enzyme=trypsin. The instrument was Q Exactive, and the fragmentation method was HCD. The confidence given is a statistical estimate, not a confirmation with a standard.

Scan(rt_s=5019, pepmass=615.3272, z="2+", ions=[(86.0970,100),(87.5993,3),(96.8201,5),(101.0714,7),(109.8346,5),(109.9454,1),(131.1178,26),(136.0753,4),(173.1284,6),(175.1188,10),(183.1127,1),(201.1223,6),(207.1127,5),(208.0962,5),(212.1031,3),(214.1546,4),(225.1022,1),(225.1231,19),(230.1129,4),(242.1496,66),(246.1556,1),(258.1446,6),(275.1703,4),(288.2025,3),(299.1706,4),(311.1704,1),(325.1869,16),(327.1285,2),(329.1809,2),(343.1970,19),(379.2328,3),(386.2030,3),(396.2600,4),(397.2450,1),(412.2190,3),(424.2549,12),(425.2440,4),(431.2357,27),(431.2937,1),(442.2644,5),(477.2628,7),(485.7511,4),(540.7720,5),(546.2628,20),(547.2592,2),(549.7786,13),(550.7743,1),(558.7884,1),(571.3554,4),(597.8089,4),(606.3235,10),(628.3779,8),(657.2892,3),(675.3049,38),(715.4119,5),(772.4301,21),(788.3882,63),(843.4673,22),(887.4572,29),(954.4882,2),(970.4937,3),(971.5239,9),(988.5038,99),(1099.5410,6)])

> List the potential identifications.
IQTVLEDGGAAR
ID confidence: 0.99

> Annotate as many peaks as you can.
86.10 -> immonium L/I | 101.07 -> immonium Q | 173.13 -> TV-28 internal | 175.12 -> y1 | 183.11 -> TV-18 internal | 201.12 -> TV internal | 212.10 -> QT-18 internal | 214.15 -> a2 | 225.12 -> b2-17 | 230.11 -> QT internal | 242.15 -> b2 | 246.16 -> y2 | 311.17 -> QTV-18 internal | 325.19 -> b3-18 | 329.18 -> QTV internal | 343.20 -> b3 | 424.25 -> b4-18 | 431.24 -> y5 | 442.26 -> b4 | 485.75 -> y10-18(2+) | 546.26 -> y6 | 549.78 -> y11-18(2+) | 558.79 -> y11(2+) | 606.32 -> prec-18(2+) | 657.29 -> y7-18 | 675.30 -> y7 | 788.39 -> y8 | 887.46 -> y9 | 970.49 -> y10-18 | 988.50 -> y10 | 1099.54 -> y11-17

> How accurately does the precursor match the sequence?
Referenced to the computed m/z of 615.3279, the error is -1.1 ppm.

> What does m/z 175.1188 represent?
That's y1 at m/z 175.1188, in other words the last residue (R), charge 1+.

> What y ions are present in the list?
y1, y2, y5, y6, y7, y8, y9, y10 and y11.